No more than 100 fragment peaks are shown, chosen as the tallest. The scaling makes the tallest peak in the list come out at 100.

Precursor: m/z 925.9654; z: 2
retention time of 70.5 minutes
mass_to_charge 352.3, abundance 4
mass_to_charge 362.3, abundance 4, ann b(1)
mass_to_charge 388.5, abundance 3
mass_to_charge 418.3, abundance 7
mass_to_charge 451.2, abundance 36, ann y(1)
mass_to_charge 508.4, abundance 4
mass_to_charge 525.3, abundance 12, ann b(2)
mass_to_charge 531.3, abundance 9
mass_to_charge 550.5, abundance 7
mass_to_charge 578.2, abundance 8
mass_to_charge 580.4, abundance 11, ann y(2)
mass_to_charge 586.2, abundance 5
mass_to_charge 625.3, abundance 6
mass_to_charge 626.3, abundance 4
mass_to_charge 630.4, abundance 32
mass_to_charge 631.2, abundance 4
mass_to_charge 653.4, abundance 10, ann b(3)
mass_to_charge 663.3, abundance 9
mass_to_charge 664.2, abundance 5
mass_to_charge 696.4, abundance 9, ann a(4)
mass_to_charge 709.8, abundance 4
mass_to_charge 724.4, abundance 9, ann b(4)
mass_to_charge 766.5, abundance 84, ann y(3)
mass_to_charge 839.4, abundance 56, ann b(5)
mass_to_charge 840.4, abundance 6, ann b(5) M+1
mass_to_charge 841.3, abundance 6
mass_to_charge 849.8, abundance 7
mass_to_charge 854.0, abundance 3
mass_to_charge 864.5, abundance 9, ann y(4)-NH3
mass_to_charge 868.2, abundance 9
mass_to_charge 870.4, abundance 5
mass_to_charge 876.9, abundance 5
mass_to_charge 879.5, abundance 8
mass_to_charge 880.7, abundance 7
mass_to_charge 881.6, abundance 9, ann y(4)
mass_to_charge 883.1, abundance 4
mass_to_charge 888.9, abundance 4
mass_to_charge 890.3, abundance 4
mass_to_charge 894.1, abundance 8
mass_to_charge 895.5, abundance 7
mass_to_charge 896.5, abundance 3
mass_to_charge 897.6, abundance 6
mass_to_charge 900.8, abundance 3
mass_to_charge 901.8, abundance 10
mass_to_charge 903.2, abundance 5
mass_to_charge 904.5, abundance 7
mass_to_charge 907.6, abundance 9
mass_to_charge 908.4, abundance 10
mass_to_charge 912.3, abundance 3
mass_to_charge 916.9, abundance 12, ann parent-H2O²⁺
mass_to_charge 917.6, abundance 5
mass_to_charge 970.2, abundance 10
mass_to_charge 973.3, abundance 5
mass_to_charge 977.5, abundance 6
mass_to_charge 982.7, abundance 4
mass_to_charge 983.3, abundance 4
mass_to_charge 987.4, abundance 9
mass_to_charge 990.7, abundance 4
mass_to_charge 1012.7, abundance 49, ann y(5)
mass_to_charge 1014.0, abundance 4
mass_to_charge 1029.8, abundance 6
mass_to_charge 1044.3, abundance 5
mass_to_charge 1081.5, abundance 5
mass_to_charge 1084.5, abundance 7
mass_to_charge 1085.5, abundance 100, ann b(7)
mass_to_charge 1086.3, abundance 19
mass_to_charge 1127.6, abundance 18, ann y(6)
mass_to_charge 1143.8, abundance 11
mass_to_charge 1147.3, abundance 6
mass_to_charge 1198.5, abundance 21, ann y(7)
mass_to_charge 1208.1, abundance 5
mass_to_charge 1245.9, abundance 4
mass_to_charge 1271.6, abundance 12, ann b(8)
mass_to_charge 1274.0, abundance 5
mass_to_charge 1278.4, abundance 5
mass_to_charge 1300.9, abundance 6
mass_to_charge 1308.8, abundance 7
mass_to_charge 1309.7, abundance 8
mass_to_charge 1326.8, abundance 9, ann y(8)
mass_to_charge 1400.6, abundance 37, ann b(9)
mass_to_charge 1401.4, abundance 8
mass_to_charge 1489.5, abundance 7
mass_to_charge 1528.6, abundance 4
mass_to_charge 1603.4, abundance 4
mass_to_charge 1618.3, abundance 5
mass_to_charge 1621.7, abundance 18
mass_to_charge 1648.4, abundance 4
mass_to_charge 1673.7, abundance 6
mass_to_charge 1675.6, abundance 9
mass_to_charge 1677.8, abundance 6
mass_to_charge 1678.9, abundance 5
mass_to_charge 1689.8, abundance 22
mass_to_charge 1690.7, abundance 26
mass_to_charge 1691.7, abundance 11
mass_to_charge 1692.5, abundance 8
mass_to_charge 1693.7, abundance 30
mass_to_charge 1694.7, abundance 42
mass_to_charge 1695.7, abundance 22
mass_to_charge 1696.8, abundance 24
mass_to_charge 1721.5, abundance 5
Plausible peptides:
- (tmtpro)-GYQADMDWEK(tmtpro) (confidence 0.99)
Elemental formula: C70[13C]14H125N15[15N]4O25S | Calculated monoisotopic mass: 1849.9166 Da | Precursor mass error: -0.2 ppm | Cleavages seen: 9 of 9 | Species: Mus musculus

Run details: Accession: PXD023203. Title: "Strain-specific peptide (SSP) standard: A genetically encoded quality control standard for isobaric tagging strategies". Sample from Mus musculus. Mouse liver proteins digested with trypsin, peptides labelled with TMTpro 16-plex, pooled 1:1 across channels, C18 SPE; Orbitrap Eclipse LC-MS with hrMS2, SPS-MS3 or RTS-MS3 acquisition, with or without FAIMS. Proteolysis: trypsin. Instrument used: Orbitrap Eclipse. Fragmentation used: CID. Fragment masses are of low resolution, good to about 0.5 m/z.